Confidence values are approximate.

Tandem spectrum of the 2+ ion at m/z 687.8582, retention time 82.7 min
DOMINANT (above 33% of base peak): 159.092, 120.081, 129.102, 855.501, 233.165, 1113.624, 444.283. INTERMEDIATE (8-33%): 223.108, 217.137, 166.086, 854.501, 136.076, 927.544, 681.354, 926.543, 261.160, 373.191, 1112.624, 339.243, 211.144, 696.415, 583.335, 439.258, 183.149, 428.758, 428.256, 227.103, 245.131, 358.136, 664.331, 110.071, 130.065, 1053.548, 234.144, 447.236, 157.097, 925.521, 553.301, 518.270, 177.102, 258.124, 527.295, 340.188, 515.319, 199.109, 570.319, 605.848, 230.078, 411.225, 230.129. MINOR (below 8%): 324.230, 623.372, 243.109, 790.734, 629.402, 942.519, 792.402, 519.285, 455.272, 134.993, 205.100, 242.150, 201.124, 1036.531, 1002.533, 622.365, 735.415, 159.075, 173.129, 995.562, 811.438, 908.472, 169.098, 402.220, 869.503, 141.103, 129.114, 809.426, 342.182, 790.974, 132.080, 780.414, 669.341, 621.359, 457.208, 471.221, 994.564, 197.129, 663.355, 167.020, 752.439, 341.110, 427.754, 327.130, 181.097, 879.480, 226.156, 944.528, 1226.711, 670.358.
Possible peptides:
- MLQPLLDNQVGF, 99%
Modifications: none
Chemical formula: C62H99N15O18S
Precursor mass error: +0.4 ppm
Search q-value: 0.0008
From protein: Proteasome subunit beta type-1 (PSMB1, P20618)
Protein positions: 172-183
Organism: Homo sapiens
Measured neutral mass: 1373.702 Da
Labelled peaks:
120.081 F immonium
166.086 y_1
217.137 a_2
223.108 y_2
245.131 b_2
324.230 internal PLL
358.136 internal DNQ
373.191 b_3
439.258 internal PLLD
457.208 internal DNQV
471.221 internal LDNQ
553.301 internal PLLDN
583.335 b_5
696.415 b_6
792.402 y_7
811.438 b_7
908.472 b_8-NH3
1002.533 y_9
1036.531 b_9-NH3
1053.548 b_9

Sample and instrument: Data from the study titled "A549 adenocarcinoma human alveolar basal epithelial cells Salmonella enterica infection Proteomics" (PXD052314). Organisms in this study: Escherichia coli and Homo sapiens. Experimental condition: strain: A549; material: cells. The spectra come from peptides that were not subjected to protease digestion. For these measurements the instrument was Orbitrap Exploris 480 and fragmentation was done by HCD.